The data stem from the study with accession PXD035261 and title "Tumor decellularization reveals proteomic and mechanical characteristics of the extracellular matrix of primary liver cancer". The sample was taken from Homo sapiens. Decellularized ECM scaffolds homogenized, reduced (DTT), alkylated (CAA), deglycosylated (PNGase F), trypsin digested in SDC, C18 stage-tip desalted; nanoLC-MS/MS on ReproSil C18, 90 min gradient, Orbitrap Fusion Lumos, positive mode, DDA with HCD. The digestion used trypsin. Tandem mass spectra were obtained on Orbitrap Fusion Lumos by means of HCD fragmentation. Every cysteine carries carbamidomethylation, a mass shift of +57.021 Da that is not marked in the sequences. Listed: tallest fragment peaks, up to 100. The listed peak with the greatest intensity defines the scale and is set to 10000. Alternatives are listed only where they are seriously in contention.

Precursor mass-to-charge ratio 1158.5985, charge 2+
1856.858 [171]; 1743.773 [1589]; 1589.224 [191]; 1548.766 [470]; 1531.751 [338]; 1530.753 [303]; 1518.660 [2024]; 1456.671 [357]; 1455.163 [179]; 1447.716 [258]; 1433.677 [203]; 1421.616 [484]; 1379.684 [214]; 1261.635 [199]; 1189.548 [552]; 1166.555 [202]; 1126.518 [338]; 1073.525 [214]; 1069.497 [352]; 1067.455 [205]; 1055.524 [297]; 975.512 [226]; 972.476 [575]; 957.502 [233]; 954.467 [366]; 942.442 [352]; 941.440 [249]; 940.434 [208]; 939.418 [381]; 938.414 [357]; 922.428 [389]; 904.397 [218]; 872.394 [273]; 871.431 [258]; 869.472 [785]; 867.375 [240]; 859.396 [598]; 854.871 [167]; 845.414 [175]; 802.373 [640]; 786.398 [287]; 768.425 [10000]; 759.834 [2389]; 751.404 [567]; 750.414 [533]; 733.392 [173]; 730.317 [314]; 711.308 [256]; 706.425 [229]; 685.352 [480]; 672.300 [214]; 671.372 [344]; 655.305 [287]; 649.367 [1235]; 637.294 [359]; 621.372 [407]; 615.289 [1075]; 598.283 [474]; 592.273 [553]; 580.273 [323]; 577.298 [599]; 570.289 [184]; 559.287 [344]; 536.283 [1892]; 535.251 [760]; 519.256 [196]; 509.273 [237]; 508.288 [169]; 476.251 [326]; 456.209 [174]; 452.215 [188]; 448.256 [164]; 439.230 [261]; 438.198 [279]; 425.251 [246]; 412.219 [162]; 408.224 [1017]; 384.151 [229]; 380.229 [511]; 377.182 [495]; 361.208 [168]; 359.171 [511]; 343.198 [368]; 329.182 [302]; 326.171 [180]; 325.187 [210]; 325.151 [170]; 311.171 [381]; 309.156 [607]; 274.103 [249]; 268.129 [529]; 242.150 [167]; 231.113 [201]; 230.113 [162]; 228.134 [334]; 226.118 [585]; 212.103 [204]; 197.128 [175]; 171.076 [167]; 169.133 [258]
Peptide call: FTQVTPTSLSAQWTPPNVQLT
Estimated confidence: 90%
Theoretical neutral mass: 2315.1798 Da; Mass error: +1.2 ppm; Bonds covered: 9 of 20; Source protein: Fibronectin (FN1, P02751); Organism: Homo sapiens; Precursor neutral mass: 2315.182 Da; Order taken from the database: F1-Q3, P6-L9, S10-Q12, P16-V18, Q19-T21
Marked peaks:
768.425,y7
536.283,internal PPNVQ
649.367,internal PPNVQL
408.224,internal PPNV
869.472,y8
309.156,internal PPN
577.298,b5
751.404,y7-NH3
750.414,y7-H2O
359.171,b3-H2O
377.182,b3
1548.766,b14
311.171,internal PNV
343.198,y3-H2O
671.372,y6
559.287,b5-H2O
1531.751,b14-NH3
476.251,b4
1530.753,b14-H2O
329.182,internal TQV
439.230,internal PNVQ
1447.716,b13
957.502,b9-H2O
975.512,b9
231.113,b2-H2O
1261.635,b12
361.208,y3
448.256,a4